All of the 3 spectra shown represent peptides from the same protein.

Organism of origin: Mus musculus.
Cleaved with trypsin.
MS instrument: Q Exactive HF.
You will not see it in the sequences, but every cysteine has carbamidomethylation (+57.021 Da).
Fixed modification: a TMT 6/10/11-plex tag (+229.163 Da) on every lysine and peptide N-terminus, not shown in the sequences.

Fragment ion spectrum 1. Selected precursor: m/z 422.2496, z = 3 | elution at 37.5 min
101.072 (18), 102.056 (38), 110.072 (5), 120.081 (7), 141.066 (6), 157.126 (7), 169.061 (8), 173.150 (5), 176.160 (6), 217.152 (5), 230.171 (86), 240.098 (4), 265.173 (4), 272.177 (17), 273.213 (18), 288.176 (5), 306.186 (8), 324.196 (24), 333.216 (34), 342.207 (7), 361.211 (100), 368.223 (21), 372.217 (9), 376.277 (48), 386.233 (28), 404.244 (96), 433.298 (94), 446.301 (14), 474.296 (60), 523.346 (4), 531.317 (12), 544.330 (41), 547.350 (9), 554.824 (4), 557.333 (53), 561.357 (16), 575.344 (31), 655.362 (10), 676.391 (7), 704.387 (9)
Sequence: MLTEQGK
Reliability: confident, 99%
Explained peaks: 101.07 -> immonium Q; 102.06 -> immonium E; 217.15 -> y2^2; 230.17 -> intact tag; 333.22 -> a1; 361.21 -> b1; 376.28 -> y1; 433.30 -> y2; 446.30 -> a2; 474.30 -> b2; 544.33 -> y3-17; 547.35 -> a3; 557.33 -> b3-18; 561.36 -> y3; 575.34 -> b3; 676.39 -> a4; 704.39 -> b4

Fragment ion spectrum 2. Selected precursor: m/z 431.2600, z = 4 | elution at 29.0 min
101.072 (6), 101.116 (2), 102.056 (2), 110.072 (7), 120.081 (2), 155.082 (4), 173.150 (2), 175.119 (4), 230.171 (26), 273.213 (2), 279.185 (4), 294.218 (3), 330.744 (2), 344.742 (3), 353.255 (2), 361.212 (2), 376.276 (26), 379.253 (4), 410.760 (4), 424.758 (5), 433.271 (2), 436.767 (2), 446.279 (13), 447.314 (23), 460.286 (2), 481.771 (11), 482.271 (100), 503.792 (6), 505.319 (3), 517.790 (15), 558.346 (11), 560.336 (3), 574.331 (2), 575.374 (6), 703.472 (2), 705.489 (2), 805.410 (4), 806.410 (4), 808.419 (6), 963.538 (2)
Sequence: KTCDALQAK
Reliability: confident, 99%
Explained peaks: 101.07 -> immonium Q; 230.17 -> intact tag; 294.22 -> b1^2; 344.74 -> b2^2; 376.28 -> y1; 424.76 -> b3^2; 447.31 -> y2; 482.27 -> b4^2; 517.79 -> b5^2; 558.35 -> y3-17; 574.33 -> b6^2; 575.37 -> y3; 963.54 -> b4

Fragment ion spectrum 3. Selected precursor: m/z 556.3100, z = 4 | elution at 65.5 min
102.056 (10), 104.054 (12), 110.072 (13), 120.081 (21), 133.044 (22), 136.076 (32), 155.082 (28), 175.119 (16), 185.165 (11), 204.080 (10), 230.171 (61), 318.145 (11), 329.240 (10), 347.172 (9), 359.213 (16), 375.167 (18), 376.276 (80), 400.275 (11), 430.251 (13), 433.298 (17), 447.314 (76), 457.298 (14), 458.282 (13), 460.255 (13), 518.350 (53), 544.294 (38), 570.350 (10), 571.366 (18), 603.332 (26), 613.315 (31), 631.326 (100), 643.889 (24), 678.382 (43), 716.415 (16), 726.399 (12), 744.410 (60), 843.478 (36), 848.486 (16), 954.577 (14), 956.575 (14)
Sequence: EANSIVITPGYGLCAAK
Reliability: probable, 90%
Explained peaks: 102.06 -> immonium E; 133.04 -> immonium C(cam); 136.08 -> immonium Y; 155.08 -> internal PG; 230.17 -> intact tag; 318.15 -> internal PGY; 359.21 -> b1; 375.17 -> internal PGYG; 376.28 -> y1; 430.25 -> b2; 447.31 -> y2; 518.35 -> y3; 544.29 -> b3; 603.33 -> a4; 613.32 -> b4-18; 631.33 -> b4; 678.38 -> y4; 716.42 -> a5; 726.40 -> b5-18; 744.41 -> b5; 843.48 -> b6; 848.49 -> y6

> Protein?
NAD(P) transhydrogenase, mitochondrial (Nnt, Q61941).

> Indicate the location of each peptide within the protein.
EANSIVITPGYGLCAAK (923-939), MLTEQGK (950-956), KTCDALQAK (1071-1079).

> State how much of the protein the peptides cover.
3% of the sequence (33 out of 1086 residues).